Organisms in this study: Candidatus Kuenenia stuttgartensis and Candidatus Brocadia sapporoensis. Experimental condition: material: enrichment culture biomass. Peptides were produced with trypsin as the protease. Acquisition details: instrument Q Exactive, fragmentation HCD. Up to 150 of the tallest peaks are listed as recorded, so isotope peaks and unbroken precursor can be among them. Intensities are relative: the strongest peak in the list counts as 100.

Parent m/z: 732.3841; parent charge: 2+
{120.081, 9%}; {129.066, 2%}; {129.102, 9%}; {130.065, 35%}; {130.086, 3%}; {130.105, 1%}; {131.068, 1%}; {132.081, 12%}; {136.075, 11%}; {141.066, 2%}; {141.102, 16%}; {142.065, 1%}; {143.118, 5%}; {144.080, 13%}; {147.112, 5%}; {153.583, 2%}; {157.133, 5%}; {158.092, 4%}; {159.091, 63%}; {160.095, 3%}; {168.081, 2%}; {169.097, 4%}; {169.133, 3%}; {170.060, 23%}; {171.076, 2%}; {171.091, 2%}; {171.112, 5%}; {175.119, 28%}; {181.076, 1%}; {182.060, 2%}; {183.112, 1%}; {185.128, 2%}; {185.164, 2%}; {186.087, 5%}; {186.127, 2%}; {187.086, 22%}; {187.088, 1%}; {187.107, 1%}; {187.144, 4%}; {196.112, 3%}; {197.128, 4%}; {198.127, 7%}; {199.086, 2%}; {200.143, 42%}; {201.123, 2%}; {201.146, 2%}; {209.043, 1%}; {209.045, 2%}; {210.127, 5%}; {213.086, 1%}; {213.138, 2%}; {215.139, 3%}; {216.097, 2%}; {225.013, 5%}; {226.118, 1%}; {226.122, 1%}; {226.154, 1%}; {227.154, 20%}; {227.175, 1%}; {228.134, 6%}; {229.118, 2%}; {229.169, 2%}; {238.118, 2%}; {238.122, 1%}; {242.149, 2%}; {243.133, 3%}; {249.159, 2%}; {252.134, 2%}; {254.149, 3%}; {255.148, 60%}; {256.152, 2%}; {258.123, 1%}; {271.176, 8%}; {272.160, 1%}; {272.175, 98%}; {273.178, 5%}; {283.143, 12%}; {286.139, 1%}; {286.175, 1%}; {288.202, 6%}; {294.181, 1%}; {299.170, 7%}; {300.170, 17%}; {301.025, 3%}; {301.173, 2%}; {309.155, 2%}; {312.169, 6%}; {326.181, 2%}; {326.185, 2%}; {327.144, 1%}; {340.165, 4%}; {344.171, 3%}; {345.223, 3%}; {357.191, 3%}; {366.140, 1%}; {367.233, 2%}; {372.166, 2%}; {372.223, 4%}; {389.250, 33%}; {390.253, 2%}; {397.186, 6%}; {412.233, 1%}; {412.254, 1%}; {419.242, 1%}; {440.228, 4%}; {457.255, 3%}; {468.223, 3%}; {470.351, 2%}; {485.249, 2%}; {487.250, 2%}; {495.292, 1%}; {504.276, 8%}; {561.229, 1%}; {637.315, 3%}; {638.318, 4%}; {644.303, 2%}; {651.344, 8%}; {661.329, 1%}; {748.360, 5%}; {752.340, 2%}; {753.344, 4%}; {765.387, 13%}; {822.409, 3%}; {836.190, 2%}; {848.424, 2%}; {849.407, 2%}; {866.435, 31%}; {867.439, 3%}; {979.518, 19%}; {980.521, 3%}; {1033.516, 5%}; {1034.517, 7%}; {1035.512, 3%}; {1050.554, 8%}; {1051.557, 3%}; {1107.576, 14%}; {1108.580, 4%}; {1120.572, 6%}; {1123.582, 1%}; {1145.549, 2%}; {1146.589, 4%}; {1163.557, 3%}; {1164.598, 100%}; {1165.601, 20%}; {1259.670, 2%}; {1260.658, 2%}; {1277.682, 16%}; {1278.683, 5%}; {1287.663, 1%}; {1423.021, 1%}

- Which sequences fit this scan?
  WLGGALTNFDTIR - 0.99

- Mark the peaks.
  Imm-F 120.081
internal GA 129.066
internal LG-CO 143.118
internal AL-CO 157.133
y1-NH3 158.092
Imm-W 159.091
Imm-W isotope 160.095
internal LG 171.112
y1 175.119
internal AL 185.128
internal GGA 186.087
internal GGA isotope 187.088
internal LT-CO 187.144
internal LT-H2O 197.128
internal LT 215.139
internal TN 216.097
internal LGG 228.134
internal GAL 242.149
y2-NH3 271.176
a2 272.175
a2 isotope 273.178
internal ALT 286.175
y2 288.202
internal LGGA 299.170
b2 300.170
b2 isotope 301.173
b3 357.191
y3-NH3 372.223
y3 389.250
y3 isotope 390.253
a5 457.255
b5 485.249
y4-NH3 487.250
y4 504.276
y5 651.344
y6-NH3 748.360
y6 765.387
y7-H2O 848.424
y7-NH3 849.407
y7 866.435
y7 isotope 867.439
y8 979.518
y8 isotope 980.521
y9 1050.554
y9 isotope 1051.557
y10 1107.576
y10 isotope 1108.580
y11-H2O 1146.589
y11 1164.598
y11 isotope 1165.601
y12-H2O 1259.670
y12-NH3 1260.658
y12 1277.682
y12 isotope 1278.683

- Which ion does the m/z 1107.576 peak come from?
  The peak at m/z 1107.576 is the ion y10, which here means the last 10 residues (GALTNFDTIR), charge 1+.

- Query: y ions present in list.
  y1, y2, y3, y4, y5, y6, y7, y8, y9, y10, y11 and y12.

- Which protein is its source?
  Small ribosomal subunit protein uS2 (rpsB, Q1Q2J5, Kuenenia stuttgartiensis), residues 96 to 108.

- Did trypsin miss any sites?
  Zero missed sites.